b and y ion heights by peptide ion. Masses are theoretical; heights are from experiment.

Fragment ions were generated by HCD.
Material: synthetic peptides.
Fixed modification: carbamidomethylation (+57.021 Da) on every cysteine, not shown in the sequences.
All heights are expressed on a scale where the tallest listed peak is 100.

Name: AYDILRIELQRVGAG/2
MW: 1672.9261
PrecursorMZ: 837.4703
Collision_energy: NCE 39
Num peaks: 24
147.076 9 y2+
204.098 7 y3+
235.108 32 b2+
303.166 3 y4+
350.135 100 b3+
459.267 9 y5+
463.219 14 b4+
549.823 4 y10++
576.303 2 b5+
587.326 9 y6+
606.365 6 y11++
662.907 74 y12++
686.391 11 b11++
700.410 26 y7+
720.420 7 y13++
732.404 12 b6+
799.954 2 b14++
829.453 31 y8+
845.488 3 b7+
942.537 33 y9+
974.531 23 b8+
1087.615 9 b9+
1098.638 2 y10+
1215.673 9 b10+

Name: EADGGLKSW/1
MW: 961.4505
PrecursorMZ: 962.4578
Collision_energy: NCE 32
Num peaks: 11
205.097 6 y1+
292.129 20 y2+
316.114 10 b3+
420.224 100 y3+
430.157 57 b5+
533.308 10 y4+
543.241 39 b6+
647.351 26 y6+
671.336 18 b7+
758.368 79 b8+
762.378 15 y7+

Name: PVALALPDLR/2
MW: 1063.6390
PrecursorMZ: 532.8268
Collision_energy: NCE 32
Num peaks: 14
175.119 5 y1+
197.128 42 b2+
268.166 50 b3+
288.203 63 y2+
381.250 11 b4+
452.287 14 b5+
500.283 21 y4+
565.371 4 b6+
613.367 20 y5+
684.404 47 y6+
777.451 1 b8+
797.488 31 y7+
868.525 100 y8+
967.594 15 y9+

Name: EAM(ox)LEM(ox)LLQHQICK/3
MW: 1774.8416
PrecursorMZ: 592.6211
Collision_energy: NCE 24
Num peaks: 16
147.113 11 y1+
201.087 5 b2+
307.143 6 y2+
343.176 2 y5++
348.122 4 b3+
407.205 3 y6++
463.747 11 y7++
520.289 8 y8++
548.286 2 y4+
593.807 37 y9++
658.328 70 y10++
685.345 3 y5+
714.871 100 y11++
788.388 20 y12++
813.404 3 y6+
823.907 2 y13++

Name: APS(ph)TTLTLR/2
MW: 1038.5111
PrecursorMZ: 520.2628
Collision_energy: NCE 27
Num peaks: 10
169.097 15 b2+
175.119 6 y1+
288.203 3 y2+
336.096 5 b3+
389.251 11 y3+
484.744 100 y8++
502.335 10 y4+
603.382 11 y5+
704.430 12 y6+
871.428 16 y7+